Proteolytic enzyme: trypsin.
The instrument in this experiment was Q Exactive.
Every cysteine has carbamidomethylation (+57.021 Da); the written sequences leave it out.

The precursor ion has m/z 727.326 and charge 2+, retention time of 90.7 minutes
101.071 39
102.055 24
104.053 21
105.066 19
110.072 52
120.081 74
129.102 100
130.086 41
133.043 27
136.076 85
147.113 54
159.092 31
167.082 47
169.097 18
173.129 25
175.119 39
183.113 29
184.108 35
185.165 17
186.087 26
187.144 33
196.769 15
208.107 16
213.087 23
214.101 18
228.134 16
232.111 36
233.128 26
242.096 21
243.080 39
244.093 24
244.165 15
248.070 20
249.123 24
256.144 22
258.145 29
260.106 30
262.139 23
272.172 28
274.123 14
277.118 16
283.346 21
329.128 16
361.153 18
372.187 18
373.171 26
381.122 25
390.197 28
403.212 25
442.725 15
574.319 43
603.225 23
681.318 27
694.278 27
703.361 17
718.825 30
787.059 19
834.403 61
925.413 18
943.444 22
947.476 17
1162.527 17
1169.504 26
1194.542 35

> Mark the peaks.
  101.071 a1
  102.055 Imm-E
  104.053 Imm-M
  129.102 y1-H2O
  130.086 y1-NH3
  133.043 Imm-C(cam)
  147.113 y1
  232.111 a2
  242.096 b2-H2O
  243.080 b2-NH3
  260.106 b2
  262.139 y2
  329.128 b3-H2O
  361.153 int SCL
  372.187 y3-H2O
  373.171 y3-NH3
  390.197 y3
  574.319 y5
  603.225 b5-NH3
  703.361 y6
  834.403 y7
  1194.542 y10

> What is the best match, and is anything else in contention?
* QMSCLMEALQDK (almost certain)

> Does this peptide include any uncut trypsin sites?
Count: 0.

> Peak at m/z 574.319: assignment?
The identity of the m/z 574.319 peak is y5: the last 5 residues (ALQDK), charge 1+.